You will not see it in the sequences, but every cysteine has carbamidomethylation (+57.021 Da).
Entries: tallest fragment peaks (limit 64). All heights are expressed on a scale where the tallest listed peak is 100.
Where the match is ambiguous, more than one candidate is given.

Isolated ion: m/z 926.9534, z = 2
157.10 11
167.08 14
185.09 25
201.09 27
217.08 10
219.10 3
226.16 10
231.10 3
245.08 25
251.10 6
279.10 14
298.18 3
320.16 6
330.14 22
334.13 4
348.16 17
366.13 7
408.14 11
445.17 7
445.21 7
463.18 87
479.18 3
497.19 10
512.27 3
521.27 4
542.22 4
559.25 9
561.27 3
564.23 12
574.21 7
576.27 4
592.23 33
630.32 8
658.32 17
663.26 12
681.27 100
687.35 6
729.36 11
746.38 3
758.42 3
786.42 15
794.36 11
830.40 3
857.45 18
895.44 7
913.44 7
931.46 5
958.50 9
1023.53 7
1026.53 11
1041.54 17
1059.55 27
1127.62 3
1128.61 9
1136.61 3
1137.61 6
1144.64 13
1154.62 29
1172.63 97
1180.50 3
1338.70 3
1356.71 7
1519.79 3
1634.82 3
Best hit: KPPSYNVATTLPSYDEA (99%)
PTMs: none; Elemental formula: C83H125N19O29; Calculated monoisotopic mass: 1851.8891 Da; Precursor mass error: +1.7 ppm; Intensity explained: 85%; Cleavages seen: 10 of 16; Protein: NEDD4 family-interacting protein 1 (Ndfip1, Q8R0W6); Residues the ladder does not order: K1-P2, P3-N6, P12-S13, E16-A17
Annotated peaks:
mz,ion
219.10,y2
334.13,y3
497.19,y4
681.27,y6
794.36,y7
226.16,b2
687.35,b6
786.42,b7
857.45,b8
958.50,b9
1059.55,b10
1172.63,b11
1356.71,b13
1519.79,b14
1634.82,b15
201.09,y2-H2O
479.18,y4-H2O
663.26,y6-H2O
1041.54,b10-H2O
521.27,b10-H2O++
1154.62,b11-H2O
1338.70,b13-H2O
758.42,a7
1144.64,a11
157.10,internal PS-CO
167.08,internal PS-H2O
185.09,internal PS
217.08,internal DE-CO
245.08,internal DE
251.10,internal SY
279.10,internal YD
298.18,internal LPS
330.14,internal PSY-H2O
348.16,internal PSY
366.13,internal SYD
408.14,internal YDE
445.21,internal PPSY
463.18,internal PSYD
559.25,internal PPSYN
561.27,internal PSYNV
592.23,internal PSYDE
658.32,internal PPSYNV

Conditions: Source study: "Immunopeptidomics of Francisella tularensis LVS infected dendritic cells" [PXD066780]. The spectra come from peptides that were not subjected to protease digestion. The experiment used Q Exactive as its mass spectrometer.